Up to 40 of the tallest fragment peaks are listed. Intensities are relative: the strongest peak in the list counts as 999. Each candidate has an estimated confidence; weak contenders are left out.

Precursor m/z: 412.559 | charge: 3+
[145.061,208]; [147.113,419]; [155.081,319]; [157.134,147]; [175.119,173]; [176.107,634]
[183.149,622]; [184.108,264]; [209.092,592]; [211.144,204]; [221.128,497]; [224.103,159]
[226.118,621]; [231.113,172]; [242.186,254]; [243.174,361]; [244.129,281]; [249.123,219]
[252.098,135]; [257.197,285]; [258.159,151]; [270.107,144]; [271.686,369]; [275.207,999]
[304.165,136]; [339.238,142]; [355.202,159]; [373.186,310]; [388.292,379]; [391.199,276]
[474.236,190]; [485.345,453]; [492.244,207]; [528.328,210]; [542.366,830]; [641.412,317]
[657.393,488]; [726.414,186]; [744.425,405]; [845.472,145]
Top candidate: DKFTSN(deam)GPIKK
Match confidence: confident
Modifications: deamidation on N6
Calculated monoisotopic mass: 1234.6558 Da
Cleavages seen: 9 of 10
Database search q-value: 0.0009
Protein's organism: Madurella mycetomatis
Matched peaks:
[145.061,208] "?"; [147.113,419] "y(1)"; [155.081,319] "internal GP"; [157.134,147] "?"; [175.119,173] "?"; [176.107,634] "?"
[183.149,622] "internal PI-CO"; [184.108,264] "?"; [209.092,592] "?"; [211.144,204] "internal PI"; [221.128,497] "internal FT-CO"; [224.103,159] "?"
[226.118,621] "b(2)-H2O"; [231.113,172] "internal FT-H2O"; [242.186,254] "internal IK"; [243.174,361] "y(4)++"; [244.129,281] "b(2)"; [249.123,219] "internal FT"
[252.098,135] "?"; [257.197,285] "y(2)-H2O"; [258.159,151] "?"; [270.107,144] "internal N(deam)GP"; [271.686,369] "y(5)++"; [275.207,999] "y(2)"
[304.165,136] "?"; [339.238,142] "internal PIK"; [355.202,159] "?"; [373.186,310] "b(3)-H2O"; [388.292,379] "y(3)"; [391.199,276] "b(3)"
[474.236,190] "b(4)-H2O"; [485.345,453] "y(4)"; [492.244,207] "b(4)"; [528.328,210] "?"; [542.366,830] "y(5)"; [641.412,317] "?"
[657.393,488] "y(6)"; [726.414,186] "y(7)-H2O"; [744.425,405] "y(7)"; [845.472,145] "y(8)"

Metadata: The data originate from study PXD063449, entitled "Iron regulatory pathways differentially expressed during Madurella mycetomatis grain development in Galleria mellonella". The sample originates from Madurella mycetomatis. Recorded for this sample: strain: MM55; material: mycelia; treatment: iron limitation; time: 7 days; medium: iron-deplete yeast nitrogen base with glucose and glutamine, pH 6.5; extract: SDS lysate, FASP tryptic digest. Proteolytic enzyme: trypsin. Spectra were recorded on Q Exactive using HCD fragmentation.